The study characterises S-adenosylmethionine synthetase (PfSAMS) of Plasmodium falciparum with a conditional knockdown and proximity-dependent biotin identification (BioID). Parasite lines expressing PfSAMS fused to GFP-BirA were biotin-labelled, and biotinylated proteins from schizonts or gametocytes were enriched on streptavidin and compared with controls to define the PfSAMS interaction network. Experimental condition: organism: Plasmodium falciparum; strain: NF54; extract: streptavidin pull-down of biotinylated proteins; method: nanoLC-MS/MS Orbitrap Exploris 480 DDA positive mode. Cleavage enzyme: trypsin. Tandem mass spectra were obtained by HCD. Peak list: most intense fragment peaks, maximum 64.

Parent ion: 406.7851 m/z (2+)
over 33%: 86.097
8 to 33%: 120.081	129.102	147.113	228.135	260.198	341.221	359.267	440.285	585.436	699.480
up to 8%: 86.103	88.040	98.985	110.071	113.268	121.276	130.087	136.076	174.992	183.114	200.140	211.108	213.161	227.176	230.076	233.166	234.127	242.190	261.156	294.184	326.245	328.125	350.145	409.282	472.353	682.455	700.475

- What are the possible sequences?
  1) INLIVIK	0.90
2) LNIIVIK	0.05
I/L variants: identical fragment masses.

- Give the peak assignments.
  86.097 [immonium L/I]; 129.102 [y1-H2O]; 130.087 [y1-NH3]; 147.113 [y1]; 200.140 [a2]; 211.108 [b2-NH3]; 213.161 [IV internal]; 227.176 [LI internal]; 228.135 [b2]; 242.190 [y2-H2O]; 260.198 [y2]; 326.245 [LIV internal]; 341.221 [b3]; 359.267 [y3]; 472.353 [y4]; 585.436 [y5]; 682.455 [y6-NH3]; 699.480 [y6]

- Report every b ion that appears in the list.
  b2 and b3.

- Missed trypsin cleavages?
  The peptide contains none.